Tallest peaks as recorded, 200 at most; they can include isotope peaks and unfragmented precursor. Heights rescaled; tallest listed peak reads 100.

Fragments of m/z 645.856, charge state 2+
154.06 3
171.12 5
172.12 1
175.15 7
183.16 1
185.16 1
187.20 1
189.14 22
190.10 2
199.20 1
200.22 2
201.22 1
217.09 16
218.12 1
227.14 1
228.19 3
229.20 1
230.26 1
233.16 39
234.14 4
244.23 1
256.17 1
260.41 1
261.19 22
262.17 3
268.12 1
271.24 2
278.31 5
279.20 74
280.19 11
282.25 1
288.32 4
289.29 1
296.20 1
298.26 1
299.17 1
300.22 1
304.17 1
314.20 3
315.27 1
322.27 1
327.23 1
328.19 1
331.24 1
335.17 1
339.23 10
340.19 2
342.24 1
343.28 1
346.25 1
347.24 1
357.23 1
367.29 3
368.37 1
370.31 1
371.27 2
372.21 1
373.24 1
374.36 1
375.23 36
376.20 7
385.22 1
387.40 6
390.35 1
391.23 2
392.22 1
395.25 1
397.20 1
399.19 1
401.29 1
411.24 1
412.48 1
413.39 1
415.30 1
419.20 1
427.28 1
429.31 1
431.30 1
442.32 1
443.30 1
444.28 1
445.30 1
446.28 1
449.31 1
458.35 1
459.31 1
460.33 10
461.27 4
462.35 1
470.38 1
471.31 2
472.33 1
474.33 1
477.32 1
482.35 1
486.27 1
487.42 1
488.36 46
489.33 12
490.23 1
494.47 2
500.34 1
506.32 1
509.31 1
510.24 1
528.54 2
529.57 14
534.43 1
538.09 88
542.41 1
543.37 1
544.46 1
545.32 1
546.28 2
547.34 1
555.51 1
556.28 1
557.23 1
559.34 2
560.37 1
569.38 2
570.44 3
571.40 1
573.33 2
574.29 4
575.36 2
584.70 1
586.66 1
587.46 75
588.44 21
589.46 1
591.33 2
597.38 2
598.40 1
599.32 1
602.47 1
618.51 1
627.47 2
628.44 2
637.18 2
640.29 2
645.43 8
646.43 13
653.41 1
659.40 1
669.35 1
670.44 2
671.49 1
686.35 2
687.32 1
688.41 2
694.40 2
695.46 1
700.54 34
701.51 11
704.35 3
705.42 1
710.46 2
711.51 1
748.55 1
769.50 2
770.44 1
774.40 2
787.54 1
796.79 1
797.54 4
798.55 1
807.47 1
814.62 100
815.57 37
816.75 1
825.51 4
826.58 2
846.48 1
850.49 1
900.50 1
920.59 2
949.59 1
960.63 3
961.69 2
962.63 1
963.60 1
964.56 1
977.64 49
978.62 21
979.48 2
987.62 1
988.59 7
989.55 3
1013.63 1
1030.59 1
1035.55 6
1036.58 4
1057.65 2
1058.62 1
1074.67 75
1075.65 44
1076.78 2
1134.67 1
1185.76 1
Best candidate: SEPYNIVTVLR
Confidence: firm, 99%
Mods: none; Bond coverage: 9 of 10; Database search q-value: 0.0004
Fragment annotation: {"814.62": "y7", "538.09": "y9(2+)", "1074.67": "y9", "587.46": "y5", "977.64": "y8", "488.36": "y4", "1075.65": "y9+i", "815.57": "y7+i", "700.54": "y6", "189.14": "a2", "978.62": "y8+i", "588.44": "y5+i", "217.09": "b2", "489.33": "y4+i", "701.51": "y6+i", "175.15": "y1", "387.40": "y3", "288.32": "y2", "574.29": "b5-17", "797.54": "y7-17", "960.63": "y8-17", "570.44": "y5-17", "314.20": "b3", "704.35": "b6", "471.31": "y4-17", "573.33": "b5-18", "961.69": "y8-17+i", "575.36": "b5-17+i", "798.55": "y7-17+i", "472.33": "y4-17+i", "705.42": "b6+i", "571.40": "y5-17+i"}

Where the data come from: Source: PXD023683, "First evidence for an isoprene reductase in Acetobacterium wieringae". Sample details: organism: enrichment culture (Acetobacterium wieringae and Comamonas sp.); material: cells; medium: H2/bicarbonate minimal medium; treatment: no isoprene; time: 10 days. The peptides result from digestion with trypsin. Instrument and fragmentation method: Orbitrap Fusion Lumos, HCD. Fragments were measured at unit resolution, so match them within 0.5 m/z.